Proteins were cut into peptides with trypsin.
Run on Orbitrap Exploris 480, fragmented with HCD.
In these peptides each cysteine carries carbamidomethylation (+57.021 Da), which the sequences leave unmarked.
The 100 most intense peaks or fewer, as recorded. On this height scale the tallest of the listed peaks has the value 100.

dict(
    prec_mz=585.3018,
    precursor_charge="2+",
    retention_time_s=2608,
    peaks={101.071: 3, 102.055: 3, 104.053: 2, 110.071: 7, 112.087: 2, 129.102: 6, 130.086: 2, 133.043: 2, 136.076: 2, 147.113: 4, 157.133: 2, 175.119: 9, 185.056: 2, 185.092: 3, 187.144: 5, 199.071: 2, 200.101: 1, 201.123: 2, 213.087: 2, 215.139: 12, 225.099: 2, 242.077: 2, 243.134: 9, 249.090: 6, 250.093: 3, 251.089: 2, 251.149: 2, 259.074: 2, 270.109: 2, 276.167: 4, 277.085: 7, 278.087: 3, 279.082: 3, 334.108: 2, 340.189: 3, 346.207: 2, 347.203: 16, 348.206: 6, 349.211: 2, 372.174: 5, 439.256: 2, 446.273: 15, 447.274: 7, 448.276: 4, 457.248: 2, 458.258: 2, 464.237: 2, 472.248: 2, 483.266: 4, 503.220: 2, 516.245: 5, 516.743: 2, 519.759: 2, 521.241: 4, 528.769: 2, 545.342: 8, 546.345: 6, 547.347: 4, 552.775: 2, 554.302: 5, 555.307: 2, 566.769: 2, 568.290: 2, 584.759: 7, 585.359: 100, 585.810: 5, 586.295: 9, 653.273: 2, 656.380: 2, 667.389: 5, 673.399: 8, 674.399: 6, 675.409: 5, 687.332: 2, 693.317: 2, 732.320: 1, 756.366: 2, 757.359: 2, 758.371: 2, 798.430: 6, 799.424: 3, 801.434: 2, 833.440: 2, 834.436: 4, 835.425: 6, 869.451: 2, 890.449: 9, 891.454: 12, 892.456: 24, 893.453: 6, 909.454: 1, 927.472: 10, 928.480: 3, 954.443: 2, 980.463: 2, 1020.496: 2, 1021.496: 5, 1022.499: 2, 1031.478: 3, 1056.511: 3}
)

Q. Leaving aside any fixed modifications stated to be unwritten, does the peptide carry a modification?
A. No modification to report.

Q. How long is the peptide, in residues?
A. 10 residues in total.

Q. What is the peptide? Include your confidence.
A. LEEMLAHQAK
Confidence: 99%

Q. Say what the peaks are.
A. 215.139 [a2] | 927.472 [y8] | 243.134 [b2] | 110.071 [imm(H)] | 129.102 [y1-18] | 798.430 [y7] | 554.302 [y5] | 372.174 [b3] | 667.389 [y6] | 147.113 [y1] | 483.266 [y4] | 101.071 [imm(Q)] | 1056.511 [y9] | 928.480 [y8 M+1] | 102.055 [imm(E)] | 201.123 [y2-17] | 130.086 [y1-17] | 528.769 [y9^2] | 464.237 [y8^2] | 555.307 [y5 M+1] | 519.759 [y9-18^2] | 346.207 [y3] | 503.220 [b4] | 687.332 [b6] | 104.053 [imm(M)] | 909.454 [y8-18]
Further peaks fit a co-eluting peptide: M[+15.9949]EGCQVVATR (2+), giving 175.119 [y1] | 276.167 [y2] | 277.085 [b2] | 334.108 [b3] | 347.203 [y3] | 446.273 [y4] | 545.342 [y5] | 673.399 [y6] | 890.449 [y8]